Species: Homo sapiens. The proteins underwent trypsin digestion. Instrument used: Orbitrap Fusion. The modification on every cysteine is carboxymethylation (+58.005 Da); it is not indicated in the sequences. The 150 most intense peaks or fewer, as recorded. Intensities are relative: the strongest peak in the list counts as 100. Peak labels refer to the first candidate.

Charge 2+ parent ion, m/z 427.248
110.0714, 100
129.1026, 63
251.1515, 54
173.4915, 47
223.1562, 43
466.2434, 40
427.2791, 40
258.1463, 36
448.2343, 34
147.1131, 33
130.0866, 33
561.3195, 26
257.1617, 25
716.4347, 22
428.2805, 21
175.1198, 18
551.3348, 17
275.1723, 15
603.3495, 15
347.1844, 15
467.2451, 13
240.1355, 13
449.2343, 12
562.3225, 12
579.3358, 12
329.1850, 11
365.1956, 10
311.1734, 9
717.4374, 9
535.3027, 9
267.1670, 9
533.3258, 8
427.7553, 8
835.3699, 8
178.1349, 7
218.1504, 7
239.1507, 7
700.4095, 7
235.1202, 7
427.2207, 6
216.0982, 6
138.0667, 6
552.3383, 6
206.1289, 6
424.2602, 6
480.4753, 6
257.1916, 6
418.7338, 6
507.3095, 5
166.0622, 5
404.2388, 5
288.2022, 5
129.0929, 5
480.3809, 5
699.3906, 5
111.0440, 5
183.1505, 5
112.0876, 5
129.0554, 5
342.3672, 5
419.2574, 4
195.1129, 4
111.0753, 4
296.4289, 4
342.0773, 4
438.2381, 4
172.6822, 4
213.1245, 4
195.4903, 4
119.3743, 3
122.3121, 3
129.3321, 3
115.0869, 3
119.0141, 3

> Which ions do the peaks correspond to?
y1 at 147.1131; y2 at 275.1723; y5 at 603.3495; y6 at 716.4347; b2 at 251.1515; b3 at 365.1956; b4 at 466.2434; y1-18 at 129.1026; y1-17 at 130.0866; y2-18 at 257.1617; y2-17 at 258.1463; b3-18 at 347.1844; b4-18 at 448.2343; b5-18 at 561.3195; a2 at 223.1562; parent-17^2+ at 418.7338; int. NT at 216.0982; int. LNT-18 at 311.1734; int. LNT at 329.1850; Imm-H at 110.0714; Imm-H isotope at 111.0753; b4-18 isotope at 449.2343; b4 isotope at 467.2451; b5-18 isotope at 562.3225; y6 isotope at 717.4374

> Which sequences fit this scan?
1. HLNTIQK, 0.99

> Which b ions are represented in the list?
b2, b3 and b4.

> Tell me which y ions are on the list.
y1, y2, y5 and y6.